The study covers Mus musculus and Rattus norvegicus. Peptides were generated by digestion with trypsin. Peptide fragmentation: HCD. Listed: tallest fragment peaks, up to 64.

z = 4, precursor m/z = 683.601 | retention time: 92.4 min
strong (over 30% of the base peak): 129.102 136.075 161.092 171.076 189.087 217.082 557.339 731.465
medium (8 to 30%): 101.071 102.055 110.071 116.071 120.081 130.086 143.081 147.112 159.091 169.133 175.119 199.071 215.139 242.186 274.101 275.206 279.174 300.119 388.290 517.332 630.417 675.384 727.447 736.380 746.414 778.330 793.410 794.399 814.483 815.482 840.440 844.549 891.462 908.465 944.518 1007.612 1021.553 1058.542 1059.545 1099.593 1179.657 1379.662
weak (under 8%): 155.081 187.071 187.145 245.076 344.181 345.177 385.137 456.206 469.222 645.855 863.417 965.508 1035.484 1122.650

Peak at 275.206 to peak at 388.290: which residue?
It works out to 113.084, which fits leucine or isoleucine (L/I) (residue mass 113.084).

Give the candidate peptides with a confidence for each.
- TSESEGVLLHGEGQQGDYITLELKK: 99%

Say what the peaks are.
147.112 [y1+], 275.206 [y2+], 388.290 [y3+], 517.332 [y4+], 630.417 [y5+], 731.465 [y6+], 844.549 [y7+], 1007.612 [y8+], 1122.650 [y9+], 1179.657 [y10+], 908.465 [y16++], 1021.553 [y18++], 1099.593 [y20++], 189.087 [b2+], 129.102 [y1-H2O+], 130.086 [y1-NH3+], 645.855 [y11-NH3++], 171.076 [b2-H2O+], 300.119 [b3-H2O+], 161.092 [a2+], 187.071 [int EG], 187.145 [int IT-CO], 199.071 [int SE-H2O], 215.139 [int IT], 217.082 [int SE], 242.186 [int LK], 274.101 [int SEG], 344.181 [int TLE], 101.071 [Imm-Q], 102.055 [Imm-E], 110.071 [Imm-H], 136.075 [Imm-Y]
Probable second peptide in the scan: APHYPGIGPVDESGIPTAIR (3+), giving 175.119 [y1+], 469.222 [b4+], 557.339 [y5+], 727.447 [y7+], 736.380 [b7+], 814.483 [y8+], 1058.542 [y10+]